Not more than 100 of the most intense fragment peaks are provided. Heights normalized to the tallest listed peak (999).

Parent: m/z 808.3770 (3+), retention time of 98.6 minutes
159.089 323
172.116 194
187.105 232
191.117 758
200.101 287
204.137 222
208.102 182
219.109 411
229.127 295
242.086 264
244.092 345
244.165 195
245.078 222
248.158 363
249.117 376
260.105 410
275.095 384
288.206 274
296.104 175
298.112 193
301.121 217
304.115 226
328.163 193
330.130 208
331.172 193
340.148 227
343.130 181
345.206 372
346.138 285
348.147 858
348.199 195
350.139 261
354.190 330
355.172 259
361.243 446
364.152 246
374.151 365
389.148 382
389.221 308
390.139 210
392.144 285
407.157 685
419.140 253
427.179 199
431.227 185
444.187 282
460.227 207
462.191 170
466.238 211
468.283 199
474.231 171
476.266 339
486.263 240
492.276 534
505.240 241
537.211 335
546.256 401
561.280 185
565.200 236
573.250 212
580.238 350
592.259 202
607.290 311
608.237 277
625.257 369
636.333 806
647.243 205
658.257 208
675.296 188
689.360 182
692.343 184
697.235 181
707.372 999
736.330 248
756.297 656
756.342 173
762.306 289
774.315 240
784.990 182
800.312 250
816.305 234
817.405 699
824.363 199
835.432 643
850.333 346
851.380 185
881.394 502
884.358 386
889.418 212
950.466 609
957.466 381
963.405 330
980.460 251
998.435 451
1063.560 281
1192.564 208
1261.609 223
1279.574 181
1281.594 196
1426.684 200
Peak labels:
- a2, 191.117
- b2, 219.109
- y2, 248.158
- y7^2, 354.190
- y3, 361.243
- internal NMQ, 374.151
- internal EYN, 407.157
- y4, 492.276
- internal YNMQ, 537.211
- b5-17, 608.237
- b5, 625.257
- y6, 636.333
- y7-18, 689.360
- y7, 707.372
- b6, 756.297
- y8, 835.432
- b7, 884.358
- y9, 950.466
- y10, 1063.560
- y11, 1192.564
- y12-18, 1261.609
- y13, 1426.684
Top candidate: AFEYNMQIFSELDQAGSMLTK (confidence 0.99)
PTMs: none
Error: -3.8 ppm
Cleavages seen: 14 of 20
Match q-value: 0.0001
Protein: Heme oxygenase 2 (Hmox2, P23711)
Taxon: Rattus norvegicus
Stretches of unproven order: A1-F2, E3-N5, F9-S10, G16-S17, T20-K21

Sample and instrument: Organism of origin: Rattus norvegicus. Experimental condition: strain: Sprague-Dawley; material: liver tissue. Enzyme: trypsin. The measurements were made on impact II.